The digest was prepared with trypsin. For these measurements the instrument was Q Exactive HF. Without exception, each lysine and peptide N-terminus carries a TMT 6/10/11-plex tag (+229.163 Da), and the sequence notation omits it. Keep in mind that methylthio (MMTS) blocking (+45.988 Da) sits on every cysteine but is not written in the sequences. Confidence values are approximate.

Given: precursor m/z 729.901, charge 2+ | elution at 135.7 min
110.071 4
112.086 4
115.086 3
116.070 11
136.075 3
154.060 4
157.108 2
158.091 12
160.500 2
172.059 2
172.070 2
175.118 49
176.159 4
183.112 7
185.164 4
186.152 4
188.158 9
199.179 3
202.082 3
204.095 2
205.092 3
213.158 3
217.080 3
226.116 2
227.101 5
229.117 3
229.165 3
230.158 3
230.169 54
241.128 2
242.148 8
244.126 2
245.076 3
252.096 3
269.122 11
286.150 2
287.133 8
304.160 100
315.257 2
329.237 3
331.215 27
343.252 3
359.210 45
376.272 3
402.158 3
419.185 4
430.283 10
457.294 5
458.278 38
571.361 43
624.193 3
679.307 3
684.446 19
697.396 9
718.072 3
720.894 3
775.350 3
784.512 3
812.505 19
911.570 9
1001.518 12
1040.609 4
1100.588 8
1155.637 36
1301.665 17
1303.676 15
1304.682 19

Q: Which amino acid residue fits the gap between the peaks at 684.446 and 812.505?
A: The peaks are 128.059 apart, matching glutamine (Q) with residue mass 128.059.

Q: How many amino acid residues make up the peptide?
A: It has 10 residues.

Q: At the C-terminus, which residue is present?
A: Arginine, i.e. R.

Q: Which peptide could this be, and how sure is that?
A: EVLLQVEDER (confidence 99%)

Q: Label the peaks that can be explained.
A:
ion	m/z
immonium R-17	112.086
y1-18	157.108
y1-17	158.091
y1	175.118
internal VL-28	185.164
internal VL	213.158
internal ED-28	217.080
internal VE	229.117
intact tag	230.169
internal LQ	242.148
internal ED	245.076
y2-18	286.150
y2-17	287.133
y2	304.160
a1	331.215
b1	359.210
y3-17	402.158
y3	419.185
a2	430.283
b2	458.278
b3	571.361
b4	684.446
parent-18^2	720.894
y6	775.350
a5	784.512
b5	812.505
b6	911.570
y8	1001.518
b7	1040.609
y9	1100.588
b8	1155.637